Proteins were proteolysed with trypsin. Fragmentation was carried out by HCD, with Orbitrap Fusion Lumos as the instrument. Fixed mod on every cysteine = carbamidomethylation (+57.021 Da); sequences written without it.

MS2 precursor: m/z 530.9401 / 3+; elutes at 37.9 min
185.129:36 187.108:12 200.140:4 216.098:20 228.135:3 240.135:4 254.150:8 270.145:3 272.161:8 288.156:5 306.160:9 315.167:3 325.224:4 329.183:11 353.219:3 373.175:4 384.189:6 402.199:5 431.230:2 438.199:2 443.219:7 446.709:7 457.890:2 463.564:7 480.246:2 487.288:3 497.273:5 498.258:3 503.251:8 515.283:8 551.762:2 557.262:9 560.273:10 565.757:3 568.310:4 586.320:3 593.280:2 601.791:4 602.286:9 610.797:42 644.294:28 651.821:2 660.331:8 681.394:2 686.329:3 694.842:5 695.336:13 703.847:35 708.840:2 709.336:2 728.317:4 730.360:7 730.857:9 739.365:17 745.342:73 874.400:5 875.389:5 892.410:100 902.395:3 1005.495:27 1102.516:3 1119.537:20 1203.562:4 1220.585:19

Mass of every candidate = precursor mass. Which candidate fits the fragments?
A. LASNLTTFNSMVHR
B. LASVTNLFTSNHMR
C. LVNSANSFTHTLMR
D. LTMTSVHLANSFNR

B
b and y ions matched: 7 for A, 20 for B, 4 for C and 3 for D.

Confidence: 0.99
Interpreted peaks: 185.13 is b2 | 187.11 is internal SV | 200.14 is internal NL-CO | 216.10 is internal TN | 228.14 is internal NL | 254.15 is b3-H2O | 270.15 is internal SVT-H2O | 272.16 is b3 | 288.16 is internal SVT | 306.16 is y2 | 315.17 is internal VTN | 329.18 is internal TNL | 353.22 is b4-H2O | 373.18 is y6++ | 402.20 is internal SVTN | 438.20 is y7-NH3++ | 443.22 is y3 | 446.71 is y7++ | 503.25 is y8++ | 551.76 is y9-NH3++ | 557.26 is y4 | 560.27 is y9++ | 568.31 is b6-H2O | 586.32 is b6 | 601.79 is y10-H2O++ | 602.29 is y10-NH3++ | 610.80 is y10++ | 644.29 is y5 | 651.82 is y11-NH3++ | 660.33 is y11++ | 681.39 is b7-H2O | 694.84 is y12-H2O++ | 695.34 is y12-NH3++ | 703.85 is y12++ | 728.32 is y6-NH3 | 730.36 is y13-H2O++ | 730.86 is y13-NH3++ | 739.37 is y13++ | 745.34 is y6 | 874.40 is y7-H2O | 875.39 is y7-NH3 | 892.41 is y7 | 1005.50 is y8 | 1102.52 is y9-NH3 | 1119.54 is y9 | 1203.56 is y10-NH3 | 1220.59 is y10